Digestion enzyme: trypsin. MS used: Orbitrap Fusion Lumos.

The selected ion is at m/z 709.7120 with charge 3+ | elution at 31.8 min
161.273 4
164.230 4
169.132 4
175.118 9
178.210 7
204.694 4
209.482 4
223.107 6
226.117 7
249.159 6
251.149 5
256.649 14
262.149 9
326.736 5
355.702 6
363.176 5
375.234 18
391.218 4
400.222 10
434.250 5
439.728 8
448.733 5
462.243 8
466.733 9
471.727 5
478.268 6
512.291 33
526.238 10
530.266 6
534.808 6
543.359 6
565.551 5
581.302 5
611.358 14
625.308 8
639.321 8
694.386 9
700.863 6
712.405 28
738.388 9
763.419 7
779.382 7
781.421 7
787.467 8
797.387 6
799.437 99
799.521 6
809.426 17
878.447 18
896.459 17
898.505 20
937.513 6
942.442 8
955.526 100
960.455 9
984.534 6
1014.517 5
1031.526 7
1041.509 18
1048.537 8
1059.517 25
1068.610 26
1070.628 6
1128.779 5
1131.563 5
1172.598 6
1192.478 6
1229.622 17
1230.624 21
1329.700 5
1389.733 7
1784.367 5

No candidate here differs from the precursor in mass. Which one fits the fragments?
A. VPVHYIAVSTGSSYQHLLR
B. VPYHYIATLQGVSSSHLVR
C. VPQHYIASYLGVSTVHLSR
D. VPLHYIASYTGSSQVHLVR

C, VPQHYIASYLGVSTVHLSR. Matched b and y ions by option: 3 for A, 3 for B, 25 for C and 2 for D.

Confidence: high
Fragment annotation: 169.132 a(2); 175.118 y(1); 226.117 int(PQ); 251.149 int(HL); 256.649 y(4)²⁺; 262.149 y(2); 363.176 int(PQH); 375.234 y(3); 391.218 y(7)-H2O²⁺; 400.222 y(7)²⁺; 434.250 a(4); 439.728 b(8)-H2O²⁺; 448.733 b(8)²⁺; 462.243 b(4); 478.268 y(9)²⁺; 512.291 y(4); 526.238 int(PQHY); 530.266 b(9)²⁺; 534.808 y(10)²⁺; 611.358 y(5); 625.308 b(5); 639.321 int(PQHYI); 712.405 y(6); 738.388 b(6); 781.421 y(7)-H2O; 799.437 y(7); 809.426 b(7); 878.447 b(8)-H2O; 896.459 b(8); 898.505 y(8); 937.513 y(9)-H2O; 955.526 y(9); 1031.526 a(9); 1041.509 b(9)-H2O; 1059.517 b(9); 1068.610 y(10); 1172.598 b(10); 1229.622 b(11); 1230.624 b(11)+i; 1389.733 y(13)